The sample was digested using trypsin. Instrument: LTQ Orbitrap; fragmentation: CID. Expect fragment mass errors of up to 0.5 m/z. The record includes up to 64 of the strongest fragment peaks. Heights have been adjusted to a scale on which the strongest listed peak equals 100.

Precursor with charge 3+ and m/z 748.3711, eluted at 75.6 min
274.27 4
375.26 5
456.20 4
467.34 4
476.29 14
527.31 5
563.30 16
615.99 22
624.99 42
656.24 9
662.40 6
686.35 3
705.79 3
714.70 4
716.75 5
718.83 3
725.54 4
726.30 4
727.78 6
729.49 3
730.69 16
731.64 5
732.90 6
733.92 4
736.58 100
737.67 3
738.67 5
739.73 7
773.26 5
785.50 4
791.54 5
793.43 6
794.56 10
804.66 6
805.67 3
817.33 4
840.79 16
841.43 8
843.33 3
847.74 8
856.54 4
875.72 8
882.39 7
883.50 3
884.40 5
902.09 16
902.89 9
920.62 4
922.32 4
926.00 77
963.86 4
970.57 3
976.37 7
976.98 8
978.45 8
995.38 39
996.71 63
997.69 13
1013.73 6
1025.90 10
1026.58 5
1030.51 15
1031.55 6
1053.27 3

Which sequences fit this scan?
AQVQNDPEIPAGTEMVSTTVR - secure

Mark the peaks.
mz,ion
274.27,y2
375.26,y3
476.29,y4
563.30,y5
615.99,y12-H2O++
624.99,y12++
656.24,b6
662.40,y6
793.43,y7
794.56,y15++
840.79,b16++
882.39,b8
883.50,b8 M+1
884.40,b17++
926.00,b18-H2O++
978.45,b9-NH3
995.38,b9
1025.90,b20-H2O++

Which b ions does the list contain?
b6, b8, b9, b16 and b17.

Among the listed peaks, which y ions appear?
y2, y3, y4, y5, y6, y7, y12 and y15.